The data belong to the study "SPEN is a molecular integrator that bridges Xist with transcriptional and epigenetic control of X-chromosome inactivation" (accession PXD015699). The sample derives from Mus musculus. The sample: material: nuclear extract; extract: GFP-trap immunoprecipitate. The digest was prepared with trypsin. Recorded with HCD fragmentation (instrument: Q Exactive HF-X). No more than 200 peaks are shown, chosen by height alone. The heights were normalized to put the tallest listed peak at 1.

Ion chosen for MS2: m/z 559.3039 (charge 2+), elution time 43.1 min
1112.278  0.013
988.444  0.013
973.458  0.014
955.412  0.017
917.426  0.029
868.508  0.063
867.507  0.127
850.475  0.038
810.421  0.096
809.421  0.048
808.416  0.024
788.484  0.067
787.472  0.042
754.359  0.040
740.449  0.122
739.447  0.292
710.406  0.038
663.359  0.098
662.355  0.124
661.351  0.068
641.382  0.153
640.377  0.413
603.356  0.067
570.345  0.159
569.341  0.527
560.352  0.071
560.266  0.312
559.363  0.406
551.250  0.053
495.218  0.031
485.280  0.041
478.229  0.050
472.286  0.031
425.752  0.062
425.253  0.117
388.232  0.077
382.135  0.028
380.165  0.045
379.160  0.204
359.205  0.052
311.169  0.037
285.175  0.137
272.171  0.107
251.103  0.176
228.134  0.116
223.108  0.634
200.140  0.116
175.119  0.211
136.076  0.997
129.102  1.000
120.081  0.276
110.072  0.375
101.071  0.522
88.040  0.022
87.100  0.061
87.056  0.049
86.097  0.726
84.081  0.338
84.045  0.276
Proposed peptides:
  SYQVAPLSPR - high
Mods: none
Molecular formula: C50H80N14O15
Mass error: +0.4 ppm
Explained intensity: 63%
Cleavages seen: 8 of 9
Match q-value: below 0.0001
Order not fixed by the main ion series: S1-Y2
What each peak is:
Imm-Y 136.076
Imm-L/I 86.097
a2 223.108
y5 569.341
Imm-Q 101.071
y6 640.377
y7 739.447
Imm-Q-NH3 84.045
y1 175.119
b3 379.160
b2 251.103
y5 iso1 570.345
y6 iso1 641.382
y5^2 285.175
y8 867.507
y7 iso1 740.449
y8-H2O^2 425.253
int QV-CO 200.140
int QV 228.134
y2 272.171
y8 iso1 868.508
y8-H2O^2 iso1 425.752
Imm-L/I iso1 87.100
y3 359.205
b4 478.229
b3 iso1 380.165
y8-NH3 850.475
y4 472.286